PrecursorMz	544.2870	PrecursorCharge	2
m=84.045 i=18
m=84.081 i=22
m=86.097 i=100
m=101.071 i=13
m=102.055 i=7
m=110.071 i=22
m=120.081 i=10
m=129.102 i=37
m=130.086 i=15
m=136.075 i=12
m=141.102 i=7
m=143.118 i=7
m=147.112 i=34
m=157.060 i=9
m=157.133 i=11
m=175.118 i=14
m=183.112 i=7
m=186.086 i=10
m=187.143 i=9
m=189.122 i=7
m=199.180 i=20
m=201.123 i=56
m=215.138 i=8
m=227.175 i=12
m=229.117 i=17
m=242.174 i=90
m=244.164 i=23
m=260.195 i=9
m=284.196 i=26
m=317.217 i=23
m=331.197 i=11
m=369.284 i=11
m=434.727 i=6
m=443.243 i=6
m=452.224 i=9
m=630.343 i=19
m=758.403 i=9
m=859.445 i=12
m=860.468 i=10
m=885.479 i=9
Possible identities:
1. DLTQGEISPK - 99%
Modifications: none
Formula: C46H78N12O18
Monoisotopic mass: 1086.5557 Da
Error: +3.4 ppm
Share of listed intensity explained: 52%
From protein: Zona occludens protein 1 (tjp1a, A0A8M2BG85)
Identified fragments:
m=84.045 i=18 "E-H2O immonium"
m=84.081 i=22 "K-NH3 immonium"
m=86.097 i=100 "L/I immonium"
m=101.071 i=13 "Q immonium"
m=102.055 i=7 "E immonium"
m=110.071 i=22 "n/a"
m=120.081 i=10 "n/a"
m=129.102 i=37 "y1-H2O"
m=130.086 i=15 "y1-NH3"
m=136.075 i=12 "n/a"
m=141.102 i=7 "n/a"
m=143.118 i=7 "n/a"
m=147.112 i=34 "y1"
m=157.060 i=9 "n/a"
m=157.133 i=11 "n/a"
m=175.118 i=14 "n/a"
m=183.112 i=7 "n/a"
m=186.086 i=10 "n/a"
m=187.143 i=9 "n/a"
m=189.122 i=7 "n/a"
m=199.180 i=20 "n/a"
m=201.123 i=56 "a2"
m=215.138 i=8 "n/a"
m=227.175 i=12 "n/a"
m=229.117 i=17 "b2"
m=242.174 i=90 "n/a"
m=244.164 i=23 "y2"
m=260.195 i=9 "n/a"
m=284.196 i=26 "n/a"
m=317.217 i=23 "n/a"
m=331.197 i=11 "y3"
m=369.284 i=11 "n/a"
m=434.727 i=6 "n/a"
m=443.243 i=6 "n/a"
m=452.224 i=9 "n/a"
m=630.343 i=19 "y6"
m=758.403 i=9 "y7"
m=859.445 i=12 "y8"
m=860.468 i=10 "n/a"
m=885.479 i=9 "n/a"

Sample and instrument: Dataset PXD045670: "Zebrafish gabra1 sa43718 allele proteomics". Organism of origin: Danio rerio. The protease used was trypsin. The peptides were measured on Q Exactive.